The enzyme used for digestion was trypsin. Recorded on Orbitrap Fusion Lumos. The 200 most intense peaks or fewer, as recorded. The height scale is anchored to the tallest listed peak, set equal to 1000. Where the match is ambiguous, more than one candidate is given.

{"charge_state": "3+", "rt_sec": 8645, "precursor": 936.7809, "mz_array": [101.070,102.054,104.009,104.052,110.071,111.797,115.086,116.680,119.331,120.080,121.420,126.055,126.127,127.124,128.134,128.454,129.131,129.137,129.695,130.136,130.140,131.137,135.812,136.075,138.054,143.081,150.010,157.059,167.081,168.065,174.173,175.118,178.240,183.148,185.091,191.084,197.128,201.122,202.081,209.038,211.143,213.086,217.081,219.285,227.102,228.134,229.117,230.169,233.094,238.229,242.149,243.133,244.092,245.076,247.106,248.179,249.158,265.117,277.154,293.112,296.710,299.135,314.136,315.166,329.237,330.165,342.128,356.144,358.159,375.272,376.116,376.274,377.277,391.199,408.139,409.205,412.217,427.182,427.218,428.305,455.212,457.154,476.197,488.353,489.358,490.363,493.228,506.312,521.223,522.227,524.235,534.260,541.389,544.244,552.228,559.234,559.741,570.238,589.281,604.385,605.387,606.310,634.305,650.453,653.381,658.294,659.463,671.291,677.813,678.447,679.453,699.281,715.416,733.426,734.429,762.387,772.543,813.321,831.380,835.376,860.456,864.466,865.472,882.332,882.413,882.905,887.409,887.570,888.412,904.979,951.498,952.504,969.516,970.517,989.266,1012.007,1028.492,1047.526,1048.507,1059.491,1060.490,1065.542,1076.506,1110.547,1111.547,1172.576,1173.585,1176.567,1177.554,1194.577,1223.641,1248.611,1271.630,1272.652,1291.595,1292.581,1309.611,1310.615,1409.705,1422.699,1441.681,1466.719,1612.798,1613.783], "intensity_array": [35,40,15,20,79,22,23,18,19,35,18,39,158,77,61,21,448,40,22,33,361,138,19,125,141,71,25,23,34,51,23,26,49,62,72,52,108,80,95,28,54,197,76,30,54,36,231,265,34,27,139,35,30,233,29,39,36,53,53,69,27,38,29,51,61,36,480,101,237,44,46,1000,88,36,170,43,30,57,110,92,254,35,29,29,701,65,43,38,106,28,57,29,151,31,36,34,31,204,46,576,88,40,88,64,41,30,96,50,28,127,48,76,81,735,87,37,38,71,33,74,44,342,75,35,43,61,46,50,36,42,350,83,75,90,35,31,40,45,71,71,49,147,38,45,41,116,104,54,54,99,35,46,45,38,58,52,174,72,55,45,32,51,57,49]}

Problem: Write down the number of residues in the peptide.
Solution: 22 residues long.

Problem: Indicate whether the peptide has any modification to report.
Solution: Yes. What should be reported: a TMT 6/10/11-plex tag on K22.

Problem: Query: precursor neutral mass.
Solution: 2807.321 Da, where the mass equals 3 times (m/z − 1.00728).

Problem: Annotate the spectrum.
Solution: 376.274 y1; 489.358 y2; 604.385 y3; 733.426 y4; 864.466 y5; 951.498 y6; 1065.542 y7; 1194.577 y8; 1309.611 y9; 1422.699 y10; 882.413 y13++; 229.117 b2; 358.159 b3; 521.223 b4; 634.305 b5; 835.376 b7; 715.416 y4-H2O; 1047.526 y7-H2O; 1048.507 y7-NH3; 1176.567 y8-H2O; 1177.554 y8-NH3; 589.281 y8-NH3++; 1291.595 y9-H2O; 1292.581 y9-NH3; 1028.492 b9-NH3; 201.122 a2; 330.165 a3; 493.228 a4; 606.310 a5; 167.081 int. SP-H2O; 183.148 int. PL-CO; 185.091 int. SP; 202.081 int. NS; 211.143 int. PL; 213.086 int. PD; 217.081 int. DE-CO; 228.134 int. LN; 243.133 int. EI; 244.092 int. EN; 245.076 int. DE; 249.158 int. YL-CO; 265.117 int. EY-CO; 277.154 int. YL; 293.112 int. EY; 299.135 int. NSP; 315.166 int. LNS; 342.128 int. PDE; 376.116 int. MED; 391.199 int. YLN; 408.139 int. DEY; 412.217 int. LNSP; 455.212 int. LPDE; 570.238 int. PDEID; 699.281 int. PDEIDE; 102.054 immonium E; 104.052 immonium M; 136.075 immonium Y; 230.169 cleaved tag; 126.127 reporter ion; 127.124 reporter ion; 128.134 reporter ion; 129.131 reporter ion; 129.137 reporter ion; 130.136 reporter ion; 130.140 reporter ion; 131.137 reporter ion; 377.277 y1 iso1; 490.363 y2 iso1; 522.227 b4 iso1; 605.387 y3 iso1; 734.429 y4 iso1; 865.472 y5 iso1; 952.504 y6 iso1; 1310.615 y9 iso1

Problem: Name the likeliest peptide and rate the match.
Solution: LDEYLNSPLPDEIDENSMEDIK(tmt), 99%